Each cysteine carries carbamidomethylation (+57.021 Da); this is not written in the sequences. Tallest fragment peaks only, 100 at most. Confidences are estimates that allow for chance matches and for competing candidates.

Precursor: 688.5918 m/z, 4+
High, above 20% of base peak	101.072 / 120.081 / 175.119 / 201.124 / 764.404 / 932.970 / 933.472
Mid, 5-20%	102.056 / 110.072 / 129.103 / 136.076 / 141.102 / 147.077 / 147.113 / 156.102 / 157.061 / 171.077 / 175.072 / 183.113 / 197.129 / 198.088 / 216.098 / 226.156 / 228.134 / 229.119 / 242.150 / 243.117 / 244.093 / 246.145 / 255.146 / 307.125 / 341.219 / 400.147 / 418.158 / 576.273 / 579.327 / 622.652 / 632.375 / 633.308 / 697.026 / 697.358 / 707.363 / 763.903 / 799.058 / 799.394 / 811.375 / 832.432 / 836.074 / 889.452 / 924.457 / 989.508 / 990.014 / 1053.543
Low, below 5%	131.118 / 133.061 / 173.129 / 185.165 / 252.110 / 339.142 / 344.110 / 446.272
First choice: DLQSSDQLSNHISSLFREDQIYR
Assignment confidence: near certain, 99%
Modified residues: none | Monoisotopic mass: 2750.3260 Da | Backbone bonds with an ion: 11 of 22 | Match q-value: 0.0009 | Protein match: Glucose-6-phosphate 1-dehydrogenase (G6PD, F7DMG5) | Taxon: Equus caballus | Observed mass: 2750.338 Da | Residues whose order the peaks leave open: D1-L2, S4-D6, S13-D19, Q20-Y22
Ion assignments:
101.072 → imm Q
102.056 → imm E
110.072 → imm H
120.081 → imm F
136.076 → imm Y
147.077 → internal SS-CO
157.061 → internal SS-H2O
175.072 → internal SS
175.119 → y_1
198.088 → internal QS-H2O
201.124 → a_2
216.098 → internal QS
229.119 → b_2
242.150 → internal LQ
244.093 → internal DQ
252.110 → internal NH
339.142 → internal SNH
418.158 → internal QSSD
579.327 → y_4
707.363 → y_11(2+)
763.903 → y_12(2+)
764.404 → y_12(2+)+i
799.058 → y_20(3+)
799.394 → y_20(3+)+i
832.432 → y_13(2+)
889.452 → y_14(2+)
924.457 → y_15-NH3(2+)
932.970 → y_15(2+)
933.472 → y_15(2+)+i
989.508 → y_16(2+)
990.014 → y_16(2+)+i
1053.543 → y_17(2+)

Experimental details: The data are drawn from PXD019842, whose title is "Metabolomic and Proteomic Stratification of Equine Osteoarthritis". Organism of origin: Equus caballus. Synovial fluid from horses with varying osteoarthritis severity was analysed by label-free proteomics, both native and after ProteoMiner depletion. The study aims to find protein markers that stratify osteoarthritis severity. Sample details: material: synovial fluid; extract: ProteoMiner depleted. The digesting enzyme was trypsin. The mass spectrometer used for acquisition was Q Exactive.